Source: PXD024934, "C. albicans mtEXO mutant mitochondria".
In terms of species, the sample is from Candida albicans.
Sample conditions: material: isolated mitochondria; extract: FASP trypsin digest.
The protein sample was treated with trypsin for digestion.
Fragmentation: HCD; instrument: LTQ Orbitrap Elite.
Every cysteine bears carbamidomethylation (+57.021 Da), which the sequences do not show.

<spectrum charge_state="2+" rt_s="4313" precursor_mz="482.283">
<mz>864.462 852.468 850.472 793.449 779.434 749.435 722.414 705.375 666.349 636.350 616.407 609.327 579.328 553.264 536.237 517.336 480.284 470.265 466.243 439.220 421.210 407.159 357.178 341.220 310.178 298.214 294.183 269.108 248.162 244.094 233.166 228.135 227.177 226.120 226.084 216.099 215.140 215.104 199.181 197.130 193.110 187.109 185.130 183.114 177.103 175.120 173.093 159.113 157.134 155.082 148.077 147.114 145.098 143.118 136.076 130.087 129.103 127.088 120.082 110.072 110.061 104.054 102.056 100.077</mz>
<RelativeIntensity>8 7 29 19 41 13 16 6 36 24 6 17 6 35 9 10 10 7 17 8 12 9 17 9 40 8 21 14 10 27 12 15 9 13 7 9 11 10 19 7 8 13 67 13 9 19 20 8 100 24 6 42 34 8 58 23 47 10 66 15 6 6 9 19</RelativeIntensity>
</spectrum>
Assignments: [(147.114, "y1 +K"), (310.178, "y2 +Y"), (439.220, "y3 +E"), (553.264, "y4 +N"), (666.349, "y5 +L"), (779.434, "y6 +L"), (850.472, "y7 +A"), (185.130, "b2 +LA"), (298.214, "b3 +L"), (129.103, "y1-H2O"), (130.087, "y1-NH3"), (421.210, "y3-H2O"), (536.237, "y4-NH3"), (157.134, "a2"), (199.181, "int LL-CO"), (216.099, "int NE-CO"), (226.084, "int NE-H2O"), (227.177, "int LL"), (228.135, "int LN"), (244.094, "int NE"), (341.220, "int LLN"), (357.178, "int LNE"), (407.159, "int NEY"), (470.265, "int LLNE"), (102.056, "E immonium"), (136.076, "Y immonium")]
Ranked matches: {"LALLNEYK": "99%"}
Calculated monoisotopic mass: 962.5437 Da | Backbone bonds with an ion: 7 of 7 | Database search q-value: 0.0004 | From protein: Lon protease homolog 2, peroxisomal (CAALFM_C305360CA, Q59YV0) | Taxon: Candida albicans | Stretches of unproven order: none
Apparently also in the isolation window: VDLGIGAYR, charge 2, m/z 482.27; its peaks: y1 175.120, b2 215.104, y4 466.243, y5 579.328, y6 636.350, y7 749.435, y8 864.462